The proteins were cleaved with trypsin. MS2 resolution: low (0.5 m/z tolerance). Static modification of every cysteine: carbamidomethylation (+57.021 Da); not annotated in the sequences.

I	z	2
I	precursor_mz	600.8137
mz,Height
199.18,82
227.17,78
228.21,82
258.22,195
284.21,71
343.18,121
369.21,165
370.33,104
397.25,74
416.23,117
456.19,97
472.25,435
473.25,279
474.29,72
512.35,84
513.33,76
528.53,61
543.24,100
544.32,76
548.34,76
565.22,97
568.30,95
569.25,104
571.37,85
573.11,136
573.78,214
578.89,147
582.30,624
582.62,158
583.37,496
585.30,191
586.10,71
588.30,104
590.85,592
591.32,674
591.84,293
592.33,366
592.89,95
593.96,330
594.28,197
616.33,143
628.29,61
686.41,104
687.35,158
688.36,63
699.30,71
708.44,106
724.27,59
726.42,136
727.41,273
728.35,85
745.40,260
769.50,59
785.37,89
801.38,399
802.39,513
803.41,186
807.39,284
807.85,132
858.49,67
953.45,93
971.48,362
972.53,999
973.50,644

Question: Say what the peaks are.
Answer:
  416.23 y3
  616.33 y5
  745.40 y6
  858.49 y7
  973.50 y8
  228.21 b2
  343.18 b3
  456.19 b4
  585.30 b5
  785.37 b7
  727.41 y6-H2O
  568.30 b5-NH3
  591.32 precursor-H2O 2+
  728.35 y6-H2O isotope

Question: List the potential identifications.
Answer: INDLEEALQR 99%

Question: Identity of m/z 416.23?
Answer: The m/z 416.23 peak is y3, meaning the last 3 residues (LQR), charge 1+.

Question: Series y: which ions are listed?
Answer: y3, y5, y6, y7 and y8.